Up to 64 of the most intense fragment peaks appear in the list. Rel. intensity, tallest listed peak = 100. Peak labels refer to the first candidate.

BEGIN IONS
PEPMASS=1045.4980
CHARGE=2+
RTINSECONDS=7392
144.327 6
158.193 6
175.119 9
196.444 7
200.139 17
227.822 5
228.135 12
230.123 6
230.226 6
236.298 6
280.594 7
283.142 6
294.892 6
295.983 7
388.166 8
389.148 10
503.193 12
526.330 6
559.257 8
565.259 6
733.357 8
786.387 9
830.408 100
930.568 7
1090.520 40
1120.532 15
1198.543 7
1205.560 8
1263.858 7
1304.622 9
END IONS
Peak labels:
m/z 733.36: y6
m/z 830.41: y7
m/z 1090.52: y9
m/z 1205.56: y10
m/z 1304.62: y11
m/z 228.14: b2
m/z 388.17: b3
m/z 503.19: b4
m/z 786.39: b7
m/z 200.14: a2
m/z 389.15: int LC(+57.02)D
Call: NLC(+57.02)DLGIVDPYPPLC(+57.02)DTK (prob. 90%)
Modified residues: carbamidomethylation on C3 and carbamidomethylation on C15; Formula: C91H144N22O30S2; Calculated mass: 2088.9860 Da; Intensity explained: 63%; Species: Sparus aurata; Measured neutral mass: 2088.981 Da

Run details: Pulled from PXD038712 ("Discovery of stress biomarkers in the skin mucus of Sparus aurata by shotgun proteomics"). The sample under study is from Sparus aurata. The enzyme used for digestion was trypsin. The mass spectrometer was Q Exactive.